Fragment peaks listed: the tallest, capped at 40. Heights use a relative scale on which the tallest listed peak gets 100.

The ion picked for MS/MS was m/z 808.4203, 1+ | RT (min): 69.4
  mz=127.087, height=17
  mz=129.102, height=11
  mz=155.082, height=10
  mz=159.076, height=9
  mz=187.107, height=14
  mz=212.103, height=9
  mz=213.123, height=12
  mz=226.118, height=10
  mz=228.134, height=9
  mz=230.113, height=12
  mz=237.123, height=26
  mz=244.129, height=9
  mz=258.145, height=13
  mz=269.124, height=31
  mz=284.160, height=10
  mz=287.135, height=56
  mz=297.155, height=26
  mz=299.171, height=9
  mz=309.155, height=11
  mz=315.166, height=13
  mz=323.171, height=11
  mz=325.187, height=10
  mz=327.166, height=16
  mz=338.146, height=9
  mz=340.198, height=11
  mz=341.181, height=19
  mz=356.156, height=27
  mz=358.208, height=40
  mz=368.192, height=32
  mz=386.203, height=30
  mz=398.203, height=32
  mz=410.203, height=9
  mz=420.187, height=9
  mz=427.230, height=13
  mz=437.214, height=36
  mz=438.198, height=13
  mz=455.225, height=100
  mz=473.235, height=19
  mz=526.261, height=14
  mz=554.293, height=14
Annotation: 237.123 y2 +AF, 159.076 b2 +SA, 230.113 b3 +A, 287.135 b4 +G, 386.203 b5 +V, 473.235 b6 +S, 269.124 b4-H2O, 368.192 b5-H2O, 455.225 b6-H2O, 554.293 b7-H2O, 358.208 a5, 187.107 internal VS, 226.118 internal GVS-H2O, 228.134 internal AGV, 244.129 internal GVS, 258.145 internal SVA, 299.171 internal AAGV, 315.166 internal AGVS
Possible identities:
1) SAAGVSVAF	almost certain
Elemental formula: C36H57N9O12; Calculated monoisotopic mass: 807.4127 Da; Mass error: +0.4 ppm; Share of listed intensity explained: 57%; Bonds covered: 6 of 8; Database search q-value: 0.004; Taxon: Homo sapiens; Observed mass: 807.413 Da

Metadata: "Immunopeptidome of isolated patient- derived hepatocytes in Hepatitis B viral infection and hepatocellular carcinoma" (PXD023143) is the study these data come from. Biological source: Homo sapiens. Sample details: extract: HLA-I bound peptides (immunoprecipitation). The peptides under study were measured in the absence of a protease digestion step. Peptides were fragmented with HCD and the spectra were recorded on Orbitrap Fusion Lumos.